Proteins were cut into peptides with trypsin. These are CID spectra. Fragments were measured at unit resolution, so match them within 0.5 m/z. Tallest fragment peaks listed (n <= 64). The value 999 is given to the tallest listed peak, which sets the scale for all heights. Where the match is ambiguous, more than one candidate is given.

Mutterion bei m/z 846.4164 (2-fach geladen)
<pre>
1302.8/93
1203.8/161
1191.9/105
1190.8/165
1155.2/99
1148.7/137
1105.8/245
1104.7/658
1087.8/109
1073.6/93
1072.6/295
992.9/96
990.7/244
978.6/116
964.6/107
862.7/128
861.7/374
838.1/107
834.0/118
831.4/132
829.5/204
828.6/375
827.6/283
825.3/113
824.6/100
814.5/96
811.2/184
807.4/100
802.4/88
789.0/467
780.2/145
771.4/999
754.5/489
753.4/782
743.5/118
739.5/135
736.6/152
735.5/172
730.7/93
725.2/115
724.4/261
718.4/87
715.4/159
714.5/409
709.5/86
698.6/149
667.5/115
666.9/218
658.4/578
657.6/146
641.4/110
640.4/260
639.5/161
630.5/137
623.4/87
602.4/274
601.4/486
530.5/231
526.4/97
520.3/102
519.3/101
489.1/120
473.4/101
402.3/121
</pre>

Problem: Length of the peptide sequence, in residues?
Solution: 14 amino acid residues.

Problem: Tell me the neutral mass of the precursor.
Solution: In daltons, 1690.818, from (m/z − 1.00728) × 2.

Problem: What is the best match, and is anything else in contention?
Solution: DEDEVNEFLAQVRK
Assignment confidence: firm
Could also be: none

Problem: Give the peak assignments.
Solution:
y9: 1104.7
y5: 601.4
y13(2+): 789.0
y6: 714.5
y7: 861.7
y9 isotope: 1105.8
y8: 990.7
y4: 530.5
y10: 1203.8
y6 isotope: 715.4
b7: 831.4
y7 isotope: 862.7
y3: 402.3
b4: 489.1
b8: 978.6